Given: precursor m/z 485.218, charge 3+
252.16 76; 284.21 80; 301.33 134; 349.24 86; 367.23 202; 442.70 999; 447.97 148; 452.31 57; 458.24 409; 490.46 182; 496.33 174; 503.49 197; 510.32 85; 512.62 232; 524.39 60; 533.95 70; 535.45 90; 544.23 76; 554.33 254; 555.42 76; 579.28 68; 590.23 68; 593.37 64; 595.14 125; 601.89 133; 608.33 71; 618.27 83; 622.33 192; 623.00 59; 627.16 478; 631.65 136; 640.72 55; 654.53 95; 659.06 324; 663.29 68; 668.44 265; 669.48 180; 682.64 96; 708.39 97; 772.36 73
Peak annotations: 554.33 = y4, 682.64 = y5 +K, 544.23 = y8++ +EM(+15.99)E, 601.89 = y9++ +D, 659.06 = y10++ +N, 252.16 = b2 +HN, 367.23 = b3 +D, 496.33 = b4 +E, 772.36 = b6 +M(+15.99)E, 524.39 = b8++ +KF, 654.53 = b10++ +M(+15.99)L, 349.24 = b3-H2O, 555.42 = y4 isotope
Top candidate: HNDEM(+15.99)EKFM(+15.99)LK
ID confidence: firm
PTMs: oxidation on M5 and oxidation on M9 | Monoisotopic mass: 1452.6377 Da | Intensity explained: 27% | Cleavages seen: 8 of 10

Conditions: Species of origin: Drosophila melanogaster. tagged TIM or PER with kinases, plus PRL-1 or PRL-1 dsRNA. Sample details: strain: S2; material: cells, immunoprecipitated gel band. Proteins were proteolysed with trypsin. Acquisition: CID on LTQ Orbitrap Elite. Fragments were measured at unit resolution, so match them within 0.5 m/z.